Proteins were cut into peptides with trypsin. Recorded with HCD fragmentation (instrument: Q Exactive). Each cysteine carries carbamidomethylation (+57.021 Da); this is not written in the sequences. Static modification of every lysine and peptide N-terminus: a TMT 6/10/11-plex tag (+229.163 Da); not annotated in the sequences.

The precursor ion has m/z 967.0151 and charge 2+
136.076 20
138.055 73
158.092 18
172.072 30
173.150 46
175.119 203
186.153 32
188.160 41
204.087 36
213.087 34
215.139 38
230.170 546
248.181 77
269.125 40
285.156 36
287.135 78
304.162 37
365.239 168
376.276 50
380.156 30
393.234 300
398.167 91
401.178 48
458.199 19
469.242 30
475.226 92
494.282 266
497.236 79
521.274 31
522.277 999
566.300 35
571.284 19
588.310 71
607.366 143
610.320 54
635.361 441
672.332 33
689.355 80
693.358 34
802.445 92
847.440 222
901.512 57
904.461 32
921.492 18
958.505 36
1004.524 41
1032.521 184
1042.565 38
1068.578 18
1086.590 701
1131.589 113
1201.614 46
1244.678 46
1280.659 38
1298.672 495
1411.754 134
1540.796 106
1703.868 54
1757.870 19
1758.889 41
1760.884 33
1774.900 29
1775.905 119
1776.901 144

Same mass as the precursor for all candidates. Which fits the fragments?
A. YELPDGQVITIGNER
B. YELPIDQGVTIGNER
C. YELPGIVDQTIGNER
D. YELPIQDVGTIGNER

Option A.

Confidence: secure
Assignments: {"b(2)": 522.277, "y(10)": 1086.590, "tag ion": 230.170, "y(12)": 1298.672, "b(3)": 635.361, "b(1)": 393.234, "a(2)": 494.282, "b(5)": 847.440, "y(1)": 175.119, "b(7)": 1032.521, "a(1)": 365.239, "a(3)": 607.366, "y(13)": 1411.754, "b(8)": 1131.589, "y(14)": 1540.796, "y(7)": 802.445, "y(4)": 475.226, "int(PDGQ)": 398.167, "y(6)": 689.355, "int(PDGQV)": 497.236, "y(2)-NH3": 287.135, "y(5)": 588.310, "y(8)": 901.512, "int(PDGQVI)": 610.320, "y(3)-NH3": 401.178, "b(9)": 1244.678, "y(11)": 1201.614, "a(7)": 1004.524, "int(IT)": 215.139, "y(12)-H2O": 1280.659, "y(2)": 304.162, "precursor-NH3²⁺": 958.505, "int(GQV)": 285.156, "int(PD)": 213.087, "y(6)-NH3": 672.332, "b(6)": 904.461, "int(GN)": 172.072, "imm Y": 136.076, "y(4)-NH3": 458.199, "y(5)-NH3": 571.284, "y(1)-NH3": 158.092, "y(10)-H2O": 1068.578}